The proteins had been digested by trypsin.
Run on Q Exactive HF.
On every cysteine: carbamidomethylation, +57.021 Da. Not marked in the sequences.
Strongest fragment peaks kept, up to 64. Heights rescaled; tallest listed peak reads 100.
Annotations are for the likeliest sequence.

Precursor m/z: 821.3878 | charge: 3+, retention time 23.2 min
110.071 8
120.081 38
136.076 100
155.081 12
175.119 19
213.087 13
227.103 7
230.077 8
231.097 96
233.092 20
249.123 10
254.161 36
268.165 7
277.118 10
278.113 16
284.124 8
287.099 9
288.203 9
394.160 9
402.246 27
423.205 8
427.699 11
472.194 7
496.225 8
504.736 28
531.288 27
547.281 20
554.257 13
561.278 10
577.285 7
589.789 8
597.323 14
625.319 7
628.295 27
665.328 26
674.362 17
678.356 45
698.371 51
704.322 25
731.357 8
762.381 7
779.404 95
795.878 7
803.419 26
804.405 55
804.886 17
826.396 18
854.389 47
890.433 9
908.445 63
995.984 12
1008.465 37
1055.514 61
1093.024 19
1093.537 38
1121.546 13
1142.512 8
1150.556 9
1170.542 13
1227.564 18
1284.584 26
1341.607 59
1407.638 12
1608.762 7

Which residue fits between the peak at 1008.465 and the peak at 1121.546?
The gap is 113.081, which matches leucine or isoleucine (L/I), residue mass 113.084.

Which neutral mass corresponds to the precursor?
Neutral mass = 3 × (m/z − 1.00728) = 2461.142 Da.

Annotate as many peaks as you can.
136.076	imm. Y
231.097	ET internal
779.404	y6
908.445	y7
1055.514	y8
1341.607	y12
854.389	b7
678.356	y5
120.081	imm. F
1008.465	b9
254.161	RP internal
504.736	b9^2
531.288	y4
628.295	b5
402.246	y3
1284.584	y11
704.322	b14^2
1093.024	y20^2
175.119	y1
1227.564	y10
826.396	a7
804.886	y15^2
278.113	b2
1170.542	y9
1121.546	b10
213.087	ET-H2O internal
155.081	PG internal
995.984	y18^2
1407.638	b14
427.699	b7^2
249.123	TF internal
277.118	FE internal
561.278	b10^2
287.099	GGGD internal
288.203	y2
890.433	y7-H2O
230.077	GGD internal
284.124	EPG internal
110.071	imm. H
496.225	b9-NH3^2
589.789	b11^2
472.194	b4
795.878	y15-H2O^2
227.103	PE internal
762.381	y6-NH3
268.165	PGL internal
1608.762	y15

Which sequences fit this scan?
YNGHRPEPGLGGGDFETFENLR
Posterior probability: 99%